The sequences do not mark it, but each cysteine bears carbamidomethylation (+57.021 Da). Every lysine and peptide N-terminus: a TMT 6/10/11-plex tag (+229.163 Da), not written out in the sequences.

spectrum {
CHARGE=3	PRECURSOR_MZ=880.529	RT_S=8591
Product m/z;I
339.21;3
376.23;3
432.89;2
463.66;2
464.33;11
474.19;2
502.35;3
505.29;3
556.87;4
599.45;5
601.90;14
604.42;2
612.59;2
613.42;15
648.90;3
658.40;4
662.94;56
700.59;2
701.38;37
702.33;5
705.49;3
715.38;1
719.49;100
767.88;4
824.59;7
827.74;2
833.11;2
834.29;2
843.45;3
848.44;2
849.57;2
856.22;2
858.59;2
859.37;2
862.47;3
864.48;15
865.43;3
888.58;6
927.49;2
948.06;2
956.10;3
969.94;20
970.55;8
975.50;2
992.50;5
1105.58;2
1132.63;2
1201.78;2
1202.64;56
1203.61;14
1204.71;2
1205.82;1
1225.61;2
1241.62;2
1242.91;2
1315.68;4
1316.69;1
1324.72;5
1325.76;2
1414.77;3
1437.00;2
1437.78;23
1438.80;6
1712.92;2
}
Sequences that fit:
#1 QKPDQGIVIPLQYPVEK	99%
Modified residues: only the fixed ones; Formula: C114[13C]12H206N25[15N]3O32; Backbone bonds with an ion: 11 of 16; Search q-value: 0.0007; Species: Homo sapiens; Stretches of unproven order: Q1-D4, Q5-G6, P14-V15
Annotation: 376.23 [y1], 464.33 [b4++], 505.29 [y2], 556.87 [b6++], 601.90 [y8++], 613.42 [b7++], 658.40 [y9++], 662.94 [b8++], 701.38 [y4], 702.33 [y4 M+1], 719.49 [b9++], 767.88 [b10++], 824.59 [b11++], 864.48 [y5], 865.43 [y5 M+1], 888.58 [b12++], 927.49 [b4], 969.94 [b13++], 992.50 [y6], 1105.58 [y7], 1202.64 [y8], 1203.61 [y8 M+1], 1315.68 [y9], 1316.69 [y9 M+1], 1324.72 [b8], 1325.76 [b8 M+1], 1414.77 [y10], 1437.78 [b9], 1438.80 [b9 M+1], 1712.92 [y13]

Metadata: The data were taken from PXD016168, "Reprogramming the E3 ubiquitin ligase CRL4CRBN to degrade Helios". The analysed material came from Homo sapiens. The sample: run type: fraction series; strain: Jurkat; material: cells; health: T-cell acute lymphoblastic leukemia cell line; time: 4 hours; tmt channels: vehicle (DMSO) x3, ALV1 1 µM, ALV2 1 µM; fraction: 6. Digest: trypsin. Tandem mass spectra were obtained on Orbitrap Fusion Lumos by means of CID fragmentation. Fragment tolerance: 0.5 m/z.